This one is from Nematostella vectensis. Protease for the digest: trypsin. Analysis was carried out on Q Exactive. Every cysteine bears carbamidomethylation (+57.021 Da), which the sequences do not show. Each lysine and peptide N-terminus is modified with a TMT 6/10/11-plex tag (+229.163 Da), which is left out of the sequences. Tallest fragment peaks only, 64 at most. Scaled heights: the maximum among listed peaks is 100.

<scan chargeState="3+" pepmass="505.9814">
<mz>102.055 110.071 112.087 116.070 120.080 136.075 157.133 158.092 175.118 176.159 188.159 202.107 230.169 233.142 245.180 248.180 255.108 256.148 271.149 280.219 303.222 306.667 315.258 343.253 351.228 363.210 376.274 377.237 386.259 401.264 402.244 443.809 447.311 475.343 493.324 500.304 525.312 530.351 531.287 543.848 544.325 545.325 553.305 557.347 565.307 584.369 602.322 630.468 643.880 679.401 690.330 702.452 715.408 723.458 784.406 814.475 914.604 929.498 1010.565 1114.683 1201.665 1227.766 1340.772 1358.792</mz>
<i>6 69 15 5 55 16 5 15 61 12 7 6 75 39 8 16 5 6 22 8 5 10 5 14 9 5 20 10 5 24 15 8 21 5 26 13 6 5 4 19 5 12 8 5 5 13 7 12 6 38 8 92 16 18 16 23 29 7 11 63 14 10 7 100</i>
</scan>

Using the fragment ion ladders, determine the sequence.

Charge 3+ and m/z 505.9814 put the neutral mass of the precursor at 1514.922 Da.

With water plus a proton (19.018) as the starting point, the y ladder from the C-terminus reads:
y1 175.118: +156.100 = R
y3 402.244: +227.126 = maybe A + R, or L/I + N, or Q + V; order not shown
y4 531.287: +129.043 = E
y5 602.322: +71.035 = A
y6 715.408: +113.086 = L/I
y7 814.475: +99.067 = V
y8 929.498: +115.023 = D
Last y ion to whole peptide (MH+): 586.43 = K(+229.16) with the terminal +229.16

Starting from a proton (1.007), the b series reads from the N-terminus:
b2 702.452: +701.445 = maybe D + K(+229.16), after taking off the terminal +229.16; order not shown
b4 914.604: +212.152 = maybe L/I + V; order not shown
b6 1114.683: +200.079 = maybe A + E; order not shown
b7 1227.766: +113.083 = L/I
Last b ion to MH+ minus water: 270.15 = maybe N + R; order not shown

The complement of y 175.118 lies 114.05 from b 1227.766: N

Answer: the peptide is KDVLAELNR, with calculated mass 1514.919 Da. The steps do not tell L from I, so the letters chosen there are not shown by the ladders.

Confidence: 99%
Fragment annotation: 702.452 = b2; 230.169 = intact tag; 1114.683 = b6; 175.118 = y1; 914.604 = b4; 493.324 = b5 2+; 401.264 = b3 2+; 814.475 = y7; 271.149 = y2-H2O; 715.408 = y6; 402.244 = y3; 112.087 = R-NH3 immonium; 158.092 = y1-NH3; 500.304 = parent-NH3 3+; 1227.766 = b7; 602.322 = y5; 929.498 = y8; 102.055 = E immonium; 531.287 = y4